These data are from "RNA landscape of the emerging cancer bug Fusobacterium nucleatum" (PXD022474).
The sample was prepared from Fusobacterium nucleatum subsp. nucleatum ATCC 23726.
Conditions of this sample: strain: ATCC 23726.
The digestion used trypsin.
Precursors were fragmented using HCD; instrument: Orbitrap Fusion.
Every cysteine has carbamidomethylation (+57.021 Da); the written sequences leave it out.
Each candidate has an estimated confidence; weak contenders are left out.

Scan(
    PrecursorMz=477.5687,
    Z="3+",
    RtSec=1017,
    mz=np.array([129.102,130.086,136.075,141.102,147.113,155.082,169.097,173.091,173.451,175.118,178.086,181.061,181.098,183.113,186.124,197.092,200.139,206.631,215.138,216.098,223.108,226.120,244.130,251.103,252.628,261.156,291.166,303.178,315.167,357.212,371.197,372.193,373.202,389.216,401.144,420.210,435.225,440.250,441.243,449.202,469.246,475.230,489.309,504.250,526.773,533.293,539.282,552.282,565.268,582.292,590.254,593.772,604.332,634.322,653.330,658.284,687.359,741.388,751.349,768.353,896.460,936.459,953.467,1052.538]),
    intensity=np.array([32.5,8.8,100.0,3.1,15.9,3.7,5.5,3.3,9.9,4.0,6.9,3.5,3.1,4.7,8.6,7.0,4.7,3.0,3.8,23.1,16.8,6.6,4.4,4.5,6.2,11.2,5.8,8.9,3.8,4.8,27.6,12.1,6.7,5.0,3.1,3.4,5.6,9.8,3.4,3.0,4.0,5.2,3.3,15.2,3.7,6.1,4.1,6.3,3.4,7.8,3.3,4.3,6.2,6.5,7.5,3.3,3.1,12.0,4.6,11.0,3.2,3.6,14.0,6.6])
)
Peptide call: YSQVGKDTYQNK
Estimated probability: 0.99
Modified residues: none
Molecular formula: C62H95N17O22
Monoisotopic mass: 1429.6838 Da
Cleavages seen: 11 of 11
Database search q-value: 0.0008
Taxon: Fusobacterium nucleatum
Order not fixed by the main ion series: none
Peak annotations: y(1)-H2O at 129.10, y(1)-NH3 at 130.09, Y immonium at 136.08, y(1) at 147.11, internal GK at 186.12, internal SQ at 216.10, a(2) at 223.11, y(2)-NH3 at 244.13, b(2) at 251.10, y(2) at 261.16, internal SQV at 315.17, y(3)-NH3 at 372.19, y(3) at 389.22, y(9)++ at 526.77, y(4) at 552.28, y(10)-NH3++ at 582.29, y(11)++ at 634.32, y(5) at 653.33, y(6) at 768.35, y(7) at 896.46, y(8)-NH3 at 936.46, y(8) at 953.47, y(9) at 1052.54